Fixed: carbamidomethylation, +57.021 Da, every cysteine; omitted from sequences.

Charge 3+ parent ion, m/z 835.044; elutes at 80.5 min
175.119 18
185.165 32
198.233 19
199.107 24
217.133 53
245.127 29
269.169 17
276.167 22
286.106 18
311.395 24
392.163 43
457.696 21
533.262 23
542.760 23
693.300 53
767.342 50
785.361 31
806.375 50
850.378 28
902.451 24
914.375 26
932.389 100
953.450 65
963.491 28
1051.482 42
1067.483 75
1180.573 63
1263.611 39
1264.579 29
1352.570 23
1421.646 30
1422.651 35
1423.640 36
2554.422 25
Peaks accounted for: y1 175.119; internal PF-CO 217.133; internal PF 245.127; y2 276.167; internal M[+15.9949]PF 392.163; b8-H2O++ 457.696; y4 533.262; y5 693.300; b7-H2O 767.342; b7 785.361; y6 806.375; b8-H2O 914.375; b8 932.389; y7 953.450; y8 1067.483; y9 1180.573; y10-CH4SO 1263.611
Call: HGLNDFTM[+15.9949]PFM[+15.9949]INFLCEQTR
How sure: 0.99
Runners-up: none
Modified residues: oxidation on M8 and oxidation on M11
Intensity explained: 63%
Organism: Aspergillus brasiliensis

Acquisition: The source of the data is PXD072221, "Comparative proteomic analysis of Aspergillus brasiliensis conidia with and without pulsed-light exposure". Material from Aspergillus brasiliensis CBS 101740 was analysed. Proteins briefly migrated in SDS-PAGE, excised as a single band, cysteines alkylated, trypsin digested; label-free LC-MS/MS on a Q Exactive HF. Sample details: strain: CBS 101740; material: conidia; treatment: untreated control; dose: 0 J/cm2. The digesting enzyme was trypsin. What were the spectra measured on? Q Exactive HF.